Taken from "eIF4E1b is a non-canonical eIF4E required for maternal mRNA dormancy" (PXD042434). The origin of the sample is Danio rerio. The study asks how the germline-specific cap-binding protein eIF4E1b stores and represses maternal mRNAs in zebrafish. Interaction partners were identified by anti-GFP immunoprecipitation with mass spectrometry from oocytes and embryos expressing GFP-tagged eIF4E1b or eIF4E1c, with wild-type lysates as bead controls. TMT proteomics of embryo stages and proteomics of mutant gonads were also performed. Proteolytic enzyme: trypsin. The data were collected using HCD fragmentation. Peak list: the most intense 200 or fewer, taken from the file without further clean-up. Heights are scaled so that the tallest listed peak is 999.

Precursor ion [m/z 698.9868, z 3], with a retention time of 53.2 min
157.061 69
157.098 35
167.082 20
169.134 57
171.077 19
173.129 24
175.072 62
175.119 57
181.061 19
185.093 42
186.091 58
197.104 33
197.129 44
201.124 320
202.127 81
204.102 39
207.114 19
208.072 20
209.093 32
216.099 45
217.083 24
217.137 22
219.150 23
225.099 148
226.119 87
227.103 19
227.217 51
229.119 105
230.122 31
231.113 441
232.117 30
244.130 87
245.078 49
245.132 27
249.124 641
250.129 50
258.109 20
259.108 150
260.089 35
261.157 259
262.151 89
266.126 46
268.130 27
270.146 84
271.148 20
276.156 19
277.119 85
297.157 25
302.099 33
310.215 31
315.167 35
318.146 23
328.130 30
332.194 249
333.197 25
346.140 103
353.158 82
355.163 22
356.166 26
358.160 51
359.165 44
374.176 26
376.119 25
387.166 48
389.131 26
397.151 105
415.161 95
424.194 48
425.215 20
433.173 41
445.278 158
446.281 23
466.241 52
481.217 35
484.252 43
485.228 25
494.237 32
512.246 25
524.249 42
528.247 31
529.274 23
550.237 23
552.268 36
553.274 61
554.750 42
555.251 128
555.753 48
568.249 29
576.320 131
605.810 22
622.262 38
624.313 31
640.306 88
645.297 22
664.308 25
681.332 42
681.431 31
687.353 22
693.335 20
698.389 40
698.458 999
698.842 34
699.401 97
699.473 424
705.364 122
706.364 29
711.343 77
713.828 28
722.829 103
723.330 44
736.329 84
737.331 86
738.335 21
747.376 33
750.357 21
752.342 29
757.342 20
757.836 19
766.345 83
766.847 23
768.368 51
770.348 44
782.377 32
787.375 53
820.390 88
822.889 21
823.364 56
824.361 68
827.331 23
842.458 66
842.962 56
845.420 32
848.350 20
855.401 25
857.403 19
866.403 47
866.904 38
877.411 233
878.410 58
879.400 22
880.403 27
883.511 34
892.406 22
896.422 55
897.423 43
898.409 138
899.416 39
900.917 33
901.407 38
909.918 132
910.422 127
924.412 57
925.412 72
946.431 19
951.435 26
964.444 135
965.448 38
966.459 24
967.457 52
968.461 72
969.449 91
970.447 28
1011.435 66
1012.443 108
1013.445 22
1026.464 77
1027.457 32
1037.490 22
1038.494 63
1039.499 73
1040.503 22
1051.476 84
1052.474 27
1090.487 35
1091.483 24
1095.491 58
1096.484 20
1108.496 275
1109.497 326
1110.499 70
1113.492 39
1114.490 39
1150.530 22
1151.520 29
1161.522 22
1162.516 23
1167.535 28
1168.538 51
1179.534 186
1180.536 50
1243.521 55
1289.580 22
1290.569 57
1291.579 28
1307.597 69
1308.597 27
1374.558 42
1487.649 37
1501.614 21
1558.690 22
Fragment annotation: 261.157 [y2]; 332.194 [y3]; 445.278 [y4]; 576.320 [y5]; 705.364 [y6]; 820.390 [y7]; 877.411 [y8]; 964.444 [y9]; 1051.476 [y10]; 1108.496 [y11]; 554.750 [y11++]; 1179.534 [y12]; 1307.597 [y13]; 722.829 [y14++]; 766.345 [y15++]; 822.889 [y16++]; 866.403 [y17++]; 909.918 [y18++]; 277.119 [b2]; 244.130 [y2-NH3]; 315.167 [y3-NH3]; 687.353 [y6-H2O]; 946.431 [y9-H2O]; 1090.487 [y11-H2O]; 1161.522 [y12-H2O]; 1162.516 [y12-NH3]; 1289.580 [y13-H2O]; 1290.569 [y13-NH3]; 645.297 [y13-H2O++]; 713.828 [y14-H2O++]; 757.342 [y15-H2O++]; 857.403 [y17-H2O++]; 900.917 [y18-H2O++]; 901.407 [y18-NH3++]; 259.108 [b2-H2O]; 346.140 [b3-H2O]; 433.173 [b4-H2O]; 770.348 [b7-H2O]; 898.409 [b8-H2O]; 969.449 [b9-H2O]; 485.228 [b9-H2O++]; 1026.464 [b10-H2O]; 1113.492 [b11-H2O]; 1114.490 [b11-NH3]; 1501.614 [b15-H2O]; 249.124 [a2]; 157.061 [internal SS-H2O]; 173.129 [internal SL-CO]; 175.072 [internal SS]; 197.104 [internal SH-CO]; 201.124 [internal SL]; 216.099 [internal AGS]; 217.083 [internal DE-CO]; 217.137 [internal ML-CO]; 225.099 [internal SH]; 245.078 [internal DE]; 245.132 [internal ML]; 260.089 [internal SGD]; 266.126 [internal HQ]; 302.099 [internal GDE]; 353.158 [internal SHQ]; 356.166 [internal EML-H2O]; 374.176 [internal EML]; 376.119 [internal DEM]; 389.131 [internal SGDE]; 424.194 [internal SHQA]; 425.215 [internal SLSH]; 466.241 [internal LSHQ]; 202.127 [internal SL M+1]; 250.129 [a2 M+1]; 333.197 [y3 M+1]; 446.281 [y4 M+1]; 706.364 [y6 M+1]; 723.330 [y14++ M+1]; 766.847 [y15++ M+1]; 866.904 [y17++ M+1]; 878.410 [y8 M+1]; 899.416 [b8-H2O M+1]; 910.422 [y18++ M+1]; 965.448 [y9 M+1]; 970.447 [b9-H2O M+1]; 1052.474 [y10 M+1]; 1091.483 [y11-H2O M+1]; 1109.497 [y11 M+1]; 1110.499 [y11 M+2]; 1180.536 [y12 M+1]; 1291.579 [y13-NH3 M+1]; 1308.597 [y13 M+1]
Likeliest peptide: EFSSLSHQAGSSGDEMLANK
Assignment confidence: 99%
Modifications: none
Chemical formula: C86H135N25O34S
Error: +2.9 ppm
Share of listed intensity explained: 51%
Bond coverage: 17 of 19
Source protein: Transferrin receptor protein 1 (tfr1a, Q5MPX4)
Precursor neutral mass: 2093.939 Da
Apparently also in the isolation window: DLEAANTQFEEK (2+, m/z 697.83): 229.119 [b2]; 276.156 [y2]; 358.160 [b3]; 552.268 [y4]; 966.459 [y8]; 1037.490 [y9]